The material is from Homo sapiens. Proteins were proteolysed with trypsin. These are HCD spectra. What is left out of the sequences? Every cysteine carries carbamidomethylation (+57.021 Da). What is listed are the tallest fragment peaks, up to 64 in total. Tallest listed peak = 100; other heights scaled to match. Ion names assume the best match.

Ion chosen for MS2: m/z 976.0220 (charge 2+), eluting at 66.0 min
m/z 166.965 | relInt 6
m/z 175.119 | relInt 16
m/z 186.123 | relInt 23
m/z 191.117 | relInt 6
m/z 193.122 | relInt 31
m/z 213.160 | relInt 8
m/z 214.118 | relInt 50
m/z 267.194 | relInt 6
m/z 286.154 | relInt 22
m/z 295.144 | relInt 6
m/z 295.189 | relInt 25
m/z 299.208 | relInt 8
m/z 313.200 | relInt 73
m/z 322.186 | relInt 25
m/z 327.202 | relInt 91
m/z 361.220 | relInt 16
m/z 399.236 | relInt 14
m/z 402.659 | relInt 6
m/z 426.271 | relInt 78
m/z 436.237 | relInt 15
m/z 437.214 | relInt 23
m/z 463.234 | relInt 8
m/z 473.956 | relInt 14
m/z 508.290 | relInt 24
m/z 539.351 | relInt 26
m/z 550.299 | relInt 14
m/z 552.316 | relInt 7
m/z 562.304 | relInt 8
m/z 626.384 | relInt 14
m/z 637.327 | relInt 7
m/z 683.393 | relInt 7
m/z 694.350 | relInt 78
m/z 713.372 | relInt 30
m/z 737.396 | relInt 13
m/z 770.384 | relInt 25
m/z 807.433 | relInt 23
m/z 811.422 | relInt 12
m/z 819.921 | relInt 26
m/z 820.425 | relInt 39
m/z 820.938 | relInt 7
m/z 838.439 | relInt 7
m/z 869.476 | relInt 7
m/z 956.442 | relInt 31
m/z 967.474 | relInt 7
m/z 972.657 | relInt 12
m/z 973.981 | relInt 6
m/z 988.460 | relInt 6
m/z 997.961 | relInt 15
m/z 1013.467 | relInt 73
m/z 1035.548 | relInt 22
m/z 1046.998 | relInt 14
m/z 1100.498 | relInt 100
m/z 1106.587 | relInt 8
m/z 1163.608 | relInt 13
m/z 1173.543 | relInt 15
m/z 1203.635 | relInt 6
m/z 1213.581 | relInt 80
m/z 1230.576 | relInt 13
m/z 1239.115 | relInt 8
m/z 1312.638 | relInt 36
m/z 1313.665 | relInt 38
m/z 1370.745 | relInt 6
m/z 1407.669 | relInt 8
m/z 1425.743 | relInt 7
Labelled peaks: y1 = 175.119 | y2 = 322.186 | y3 = 437.214 | y4 = 550.299 | y5 = 713.372 | y6 = 770.384 | y8 = 956.442 | y9 = 1013.467 | y10 = 1100.498 | y11 = 1213.581 | y12 = 1312.638 | y13 = 1425.743 | y15^2+ = 819.921 | b2 = 313.200 | y15-NH3^2+ = 811.422 | b2-H2O = 295.189 | b4-H2O = 508.290 | internal-NV-CO = 186.123 | internal-VL = 213.160 | internal-NV = 214.118 | internal-NVL = 327.202 | internal-NVLV = 426.271 | y15^2+ isotope = 820.425
Assignment: [+43.0058]-LRNVLVLSGGEGYIDFR (confidence 99%)
Modified residues: carbamylation on the N-terminus | Molecular formula: C87H139N25O26 | Calculated monoisotopic mass: 1950.0323 Da | Share of listed intensity explained: 62% | Residues the ladder does not order: L1-R2, N3-V4, G10-E11